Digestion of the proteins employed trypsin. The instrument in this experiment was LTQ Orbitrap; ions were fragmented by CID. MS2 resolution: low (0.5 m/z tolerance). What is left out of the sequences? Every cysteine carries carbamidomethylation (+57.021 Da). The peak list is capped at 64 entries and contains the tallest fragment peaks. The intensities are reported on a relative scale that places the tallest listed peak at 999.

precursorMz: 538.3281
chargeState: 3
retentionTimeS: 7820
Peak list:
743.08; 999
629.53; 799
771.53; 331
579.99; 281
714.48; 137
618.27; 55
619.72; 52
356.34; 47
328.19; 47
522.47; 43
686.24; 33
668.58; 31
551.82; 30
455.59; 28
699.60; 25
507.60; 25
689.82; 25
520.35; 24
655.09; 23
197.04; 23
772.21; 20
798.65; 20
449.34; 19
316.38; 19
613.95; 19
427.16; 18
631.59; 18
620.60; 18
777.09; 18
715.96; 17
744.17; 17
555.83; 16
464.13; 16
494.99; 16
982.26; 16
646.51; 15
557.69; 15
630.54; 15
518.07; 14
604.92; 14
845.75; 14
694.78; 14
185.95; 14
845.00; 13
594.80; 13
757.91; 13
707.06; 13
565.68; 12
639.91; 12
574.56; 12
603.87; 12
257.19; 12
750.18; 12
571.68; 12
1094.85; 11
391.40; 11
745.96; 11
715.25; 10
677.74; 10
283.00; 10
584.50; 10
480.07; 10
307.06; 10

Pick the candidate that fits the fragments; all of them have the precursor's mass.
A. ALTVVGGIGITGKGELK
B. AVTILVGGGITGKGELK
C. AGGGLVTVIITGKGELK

The answer is C, AGGGLVTVIITGKGELK. Ion types: b and y; matched: 10 for A, 9 for B and 19 for C.

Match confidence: 0.99
Interpreted peaks:
m/z 356.34: b5
m/z 455.59: b6
m/z 579.99: y11++
m/z 629.53: y12++
m/z 668.58: b15-H2O++
m/z 686.24: y13++
m/z 714.48: y14++ or y7-H2O
m/z 743.08: y15++
m/z 771.53: y16++